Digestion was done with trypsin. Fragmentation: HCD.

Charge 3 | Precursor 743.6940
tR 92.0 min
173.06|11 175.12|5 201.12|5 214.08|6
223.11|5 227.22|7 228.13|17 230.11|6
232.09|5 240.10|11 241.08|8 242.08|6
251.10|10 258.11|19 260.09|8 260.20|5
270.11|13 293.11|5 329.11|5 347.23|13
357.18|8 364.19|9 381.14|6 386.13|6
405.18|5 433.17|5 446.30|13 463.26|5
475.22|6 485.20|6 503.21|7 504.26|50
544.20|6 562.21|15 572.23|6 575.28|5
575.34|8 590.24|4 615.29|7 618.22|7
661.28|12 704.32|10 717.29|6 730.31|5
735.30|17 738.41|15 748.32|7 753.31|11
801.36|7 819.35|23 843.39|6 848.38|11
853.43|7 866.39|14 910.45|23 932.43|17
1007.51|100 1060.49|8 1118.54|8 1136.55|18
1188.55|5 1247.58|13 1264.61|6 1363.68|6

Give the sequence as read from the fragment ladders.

The precursor sits at m/z 743.6940 with charge 3+, so the neutral mass is 2228.060 Da.

We read the y series from the C-terminus, starting from water plus a proton (19.018):
y2 260.20: +241.18 = a gap that may be K + L/I (this step gives no order)
y3 347.23: +87.03 = S
y4 446.30: +99.07 = V
y5 575.34: +129.04 = E
y6 738.41: +163.07 = Y
y7 853.43: +115.02 = D
y8 910.45: +57.02 = G
y9 1007.51: +97.06 = P
y10 1136.55: +129.04 = E
y11 1264.61: +128.06 = Q
y12 1363.68: +99.07 = V
The gap from the last y ion to the whole peptide (MH+) is 865.39, which corresponds to a gap of unknown composition

b-ion ladder, read starting at the N-terminus, from a single proton (1.007):
b2 173.06: +172.05 = a gap that may be D + G (this step gives no order)
b3 260.09: +87.03 = S
b? 503.21: +243.12 = a gap that may be D + K, or G + W, or R + S (this step gives no order)
b? 590.24: +87.03 = S
b? 753.31: +163.07 = Y
b? 866.39: +113.08 = L/I

Putting the steps together: {172.05}S{243.12}SYLVQEPGDYEVS{241.18}. This is not a full sequence. Each L may be isoleucine.

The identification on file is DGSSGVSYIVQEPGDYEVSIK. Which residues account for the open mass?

DG accounts for the 172.05 gap (calc. 172.048).
SGV accounts for the 243.12 gap (calc. 243.122).
IK accounts for the 241.18 gap (calc. 241.179).
The whole peptide comes to 2228.048 Da, against 2228.060 measured.

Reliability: firm
Labelled peaks:
b2+: 173.06
internal SI: 201.12
internal SY-CO: 223.11
internal VQ: 228.13
internal QE-CO: 230.11
a3+: 232.09
internal QE-H2O: 240.10
b3-H2O+: 242.08
internal SY: 251.10
internal QE: 258.11
b3+: 260.09
y2+: 260.20
internal PGD: 270.11
internal YE: 293.11
b4-H2O+: 329.11
y3+: 347.23
internal VQE: 357.18
internal SYI: 364.19
b5-H2O+: 386.13
internal PGDY: 433.17
y4+: 446.30
internal VSYI: 463.26
a6+: 475.22
b6-H2O+: 485.20
b6+: 503.21
y9++: 504.26
internal PGDYE: 562.21
b7-H2O+: 572.23
y5+: 575.34
b7+: 590.24
internal PGDYEV: 661.28
b8-H2O+: 735.30
y6+: 738.41
b8+: 753.31
b9-H2O+: 848.38
y7+: 853.43
b9+: 866.39
y8+: 910.45
y9+: 1007.51
y10-H2O+: 1118.54
y10+: 1136.55
y11-NH3+: 1247.58
y11+: 1264.61
y12+: 1363.68
Apparently also in the isolation window: MQQNIADLEQQLDEEEAAR (3+), giving y1+ 175.12, y5+ 575.28, b5+ 615.29, y6+ 704.32, b7+ 801.36, y7+ 819.35, y8+ 932.43, y9+ 1060.49, y10+ 1188.55